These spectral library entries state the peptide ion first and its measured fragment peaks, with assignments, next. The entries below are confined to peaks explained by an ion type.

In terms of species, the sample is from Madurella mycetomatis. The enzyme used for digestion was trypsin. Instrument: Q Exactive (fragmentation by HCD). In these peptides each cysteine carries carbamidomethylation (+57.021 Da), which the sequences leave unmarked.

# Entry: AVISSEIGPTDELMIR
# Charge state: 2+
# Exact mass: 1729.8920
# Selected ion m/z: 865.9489
| Mass | intensity | Annotation |
| --- | --- | --- |
| 143.12 | 16.7 | a2 |
| 171.11 | 30.4 | b2 |
| 175.12 | 25.4 | y1 |
| 201.12 | 20.6 | internal IS |
| 213.16 | 8.4 | internal VI |
| 661.37 | 28.0 | y5 |
| 956.48 | 22.2 | y8-H2O |
| 974.49 | 58.7 | y8 |
| 1031.52 | 100.0 | y9 |
| 1144.61 | 47.3 | y10 |
| 1360.67 | 16.7 | y12 |
| 1447.72 | 29.2 | y13 |
Reliability: 0.99

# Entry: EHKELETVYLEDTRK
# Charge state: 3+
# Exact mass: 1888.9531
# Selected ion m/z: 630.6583
| Mass | intensity | Annotation |
| --- | --- | --- |
| 173.13 | 20.5 | internal TV-CO |
| 201.12 | 20.5 | internal TV |
| 239.11 | 15.6 | a2 |
| 249.10 | 18.0 | b2-H2O |
| 267.11 | 22.8 | b2 |
| 404.26 | 100.0 | y3 |
| 434.22 | 14.5 | b7²⁺ |
| 519.29 | 27.3 | y4 |
| 648.33 | 69.2 | y5 |
| 761.42 | 69.9 | y6 |
| 924.48 | 72.0 | y7 |
Reliability: 0.99

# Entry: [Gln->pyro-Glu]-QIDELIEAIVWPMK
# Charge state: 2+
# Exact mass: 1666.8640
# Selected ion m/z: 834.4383
| Mass | intensity | Annotation |
| --- | --- | --- |
| 147.11 | 13.8 | y1 |
| 159.09 | 8.9 | imm. W |
| 185.13 | 3.2 | internal AI |
| 197.13 | 18.6 | a2 |
| 201.09 | 7.1 | internal EA |
| 201.11 | 15.0 | internal PM-CO |
| 215.14 | 3.4 | internal EL-CO |
| 225.12 | 14.4 | b2 |
| 227.07 | 4.6 | internal DE-H2O |
| 229.10 | 12.7 | internal PM |
| 243.13 | 8.4 | internal EL |
| 245.08 | 100.0 | internal DE |
| 278.15 | 21.1 | y2 |
| 284.20 | 6.8 | internal AIV |
| 312.15 | 9.2 | a3 |
| 314.17 | 20.5 | internal IEA |
| 340.15 | 44.9 | b3 |
| 358.16 | 16.9 | internal IDE |
| 375.21 | 80.4 | y3 |
| 413.24 | 5.0 | internal EAIV |
| 427.26 | 9.8 | internal LIEA |
| 441.20 | 15.4 | a4 |
| 451.18 | 12.4 | b4-H2O |
| 469.19 | 59.7 | b4 |
| 544.26 | 6.8 | y4-NH3 |
| 561.29 | 38.2 | y4 |
| 582.28 | 34.4 | b5 |
| 660.35 | 10.5 | y5 |
| 695.36 | 15.4 | b6 |
| 824.41 | 6.8 | b7 |
| 844.48 | 6.2 | y7 |
| 973.51 | 10.3 | y8 |
Reliability: 0.99

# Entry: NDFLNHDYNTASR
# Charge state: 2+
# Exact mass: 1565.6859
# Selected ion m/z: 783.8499
| Mass | intensity | Annotation |
| --- | --- | --- |
| 175.12 | 26.0 | y1 |
| 230.08 | 70.0 | b2 |
| 377.14 | 72.5 | b3 |
| 530.72 | 25.9 | y9-NH3²⁺ |
| 711.34 | 100.0 | y6 |
| 826.37 | 53.5 | y7 |
| 963.43 | 33.7 | y8 |
| 1077.47 | 39.0 | y9 |
Reliability: 0.99